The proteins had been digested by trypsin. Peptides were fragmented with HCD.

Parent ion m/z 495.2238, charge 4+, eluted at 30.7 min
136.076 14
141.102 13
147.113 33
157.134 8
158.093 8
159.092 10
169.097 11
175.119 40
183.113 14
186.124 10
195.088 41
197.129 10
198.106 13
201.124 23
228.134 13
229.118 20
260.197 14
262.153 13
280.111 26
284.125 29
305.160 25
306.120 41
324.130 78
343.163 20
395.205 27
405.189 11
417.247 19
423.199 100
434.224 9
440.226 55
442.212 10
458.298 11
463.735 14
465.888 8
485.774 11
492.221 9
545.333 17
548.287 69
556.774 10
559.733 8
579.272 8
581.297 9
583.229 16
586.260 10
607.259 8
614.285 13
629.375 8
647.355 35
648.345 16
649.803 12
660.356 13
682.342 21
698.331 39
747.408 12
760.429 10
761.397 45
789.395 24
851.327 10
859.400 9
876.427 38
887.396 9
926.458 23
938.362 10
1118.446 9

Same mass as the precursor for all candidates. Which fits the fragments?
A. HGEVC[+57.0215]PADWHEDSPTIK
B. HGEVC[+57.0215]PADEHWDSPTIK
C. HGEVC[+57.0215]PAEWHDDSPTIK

Choose A, HGEVC[+57.0215]PADWHEDSPTIK.

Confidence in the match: 99%
Annotated peaks:
- 141.102: internal-PA-CO
- 147.113: y1
- 159.092: imm(W)
- 169.097: internal-PA
- 195.088: b2
- 201.124: internal-EV-CO
- 229.118: internal-EV
- 260.197: y2
- 284.125: internal-PAD
- 306.120: b3-H2O
- 324.130: b3
- 395.205: y7++
- 405.189: b4-H2O
- 423.199: b4
- 458.298: y4
- 463.735: y8++
- 465.888: y12+++
- 545.333: y5
- 556.774: y9++
- 583.229: b5
- 607.259: internal-PADWH
- 614.285: y10++
- 649.803: y11++
- 660.356: y6
- 698.331: y12++
- 789.395: y7
- 926.458: y8